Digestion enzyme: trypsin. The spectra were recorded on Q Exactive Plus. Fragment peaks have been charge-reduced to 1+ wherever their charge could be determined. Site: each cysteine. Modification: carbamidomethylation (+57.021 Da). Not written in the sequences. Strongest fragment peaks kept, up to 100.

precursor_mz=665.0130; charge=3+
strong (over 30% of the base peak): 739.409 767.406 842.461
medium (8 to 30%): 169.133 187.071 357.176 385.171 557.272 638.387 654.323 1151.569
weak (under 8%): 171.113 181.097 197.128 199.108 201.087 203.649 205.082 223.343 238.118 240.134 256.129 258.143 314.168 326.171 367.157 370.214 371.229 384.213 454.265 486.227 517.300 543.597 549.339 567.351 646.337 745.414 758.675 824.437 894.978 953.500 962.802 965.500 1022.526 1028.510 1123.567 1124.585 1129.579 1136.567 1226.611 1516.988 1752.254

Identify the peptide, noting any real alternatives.
VDRDAPLPTGEPVEKIAEG
Assignment confidence: confident, 99%
Alternative assignments: none

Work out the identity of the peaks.
169.133 [PV-CO internal]; 171.113 [PT-CO internal]; 181.097 [PT-H2O internal]; 187.071 [y2-H2O]; 197.128 [PV internal]; 199.108 [PT internal]; 201.087 [AE internal]; 205.082 [y2]; 238.118 [PTG-H2O internal]; 240.134 [EK-H2O internal]; 256.129 [PTG internal]; 258.143 [EK internal]; 326.171 [EPV internal]; 371.229 [EKI internal]; 384.213 [b7++]; 385.171 [PTGE internal]; 454.265 [PVEK internal]; 486.227 [b4]; 517.300 [y5]; 557.272 [b5]; 567.351 [PVEKI internal]; 638.387 [PVEKIA internal]; 646.337 [y6]; 654.323 [b6]; 739.409 [a7]; 745.414 [y7]; 767.406 [b7]; 824.437 [y8-H2O]; 842.461 [y8]; 894.978 [b17++]; 953.500 [y9-H2O]; 965.500 [b9]; 1022.526 [b10]; 1028.510 [y10]; 1123.567 [a11]; 1129.579 [y11]; 1151.569 [b11]; 1226.611 [y12]

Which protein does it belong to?
Uncharacterized protein (NVIE_006130, A0A060HML3), residues 171 to 189.

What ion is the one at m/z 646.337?
It is y6 at m/z 646.337: the last 6 residues (EKIAEG), charge 1+.

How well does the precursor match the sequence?
Computed m/z 665.0127, giving +0.4 ppm error.

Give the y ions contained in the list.
y2, y5, y6, y7, y8, y10, y11 and y12.